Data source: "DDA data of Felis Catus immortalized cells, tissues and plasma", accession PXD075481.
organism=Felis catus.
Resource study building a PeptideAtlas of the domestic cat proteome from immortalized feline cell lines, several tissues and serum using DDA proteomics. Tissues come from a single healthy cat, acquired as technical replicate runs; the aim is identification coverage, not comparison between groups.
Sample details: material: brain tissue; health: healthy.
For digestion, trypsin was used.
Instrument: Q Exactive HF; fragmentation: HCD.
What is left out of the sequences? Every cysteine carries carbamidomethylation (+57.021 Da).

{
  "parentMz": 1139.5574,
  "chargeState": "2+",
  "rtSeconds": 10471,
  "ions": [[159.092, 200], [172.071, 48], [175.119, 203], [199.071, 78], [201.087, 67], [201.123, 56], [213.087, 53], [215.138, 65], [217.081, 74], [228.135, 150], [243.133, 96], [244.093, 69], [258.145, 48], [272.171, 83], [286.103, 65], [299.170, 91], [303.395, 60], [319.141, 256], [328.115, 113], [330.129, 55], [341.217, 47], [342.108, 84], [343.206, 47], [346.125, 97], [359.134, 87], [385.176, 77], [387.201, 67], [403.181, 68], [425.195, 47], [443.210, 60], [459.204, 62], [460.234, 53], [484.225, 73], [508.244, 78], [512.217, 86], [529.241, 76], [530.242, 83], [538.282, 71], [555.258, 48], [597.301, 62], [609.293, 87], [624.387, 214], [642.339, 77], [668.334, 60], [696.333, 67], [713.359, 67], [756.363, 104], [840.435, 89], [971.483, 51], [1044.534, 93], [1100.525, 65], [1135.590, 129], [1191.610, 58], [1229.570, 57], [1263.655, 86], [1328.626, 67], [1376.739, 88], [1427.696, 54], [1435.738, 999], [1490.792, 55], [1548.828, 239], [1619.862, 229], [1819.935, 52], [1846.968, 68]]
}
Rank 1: DTELAEELLQWFLQEEKR via the M+1 peak (long shot) or DTELAEELLQ[Deamidated]WFLQEEKR (long shot)
A deamidated peptide is hard to tell from a heavier isotope of the unmodified one.
Neutral mass: 2277.100 Da (M+1 peak)
Identified fragments for the leading candidate: y1 = 175.12 | y8 = 1135.59 | y9 = 1263.66 | y10 = 1376.74 | b2 = 217.08 | b3 = 346.13 | b4 = 459.20 | b5 = 530.24 | b11 = 1328.63 | b2-H2O = 199.07 | b3-H2O = 328.12 | imm(W) = 159.09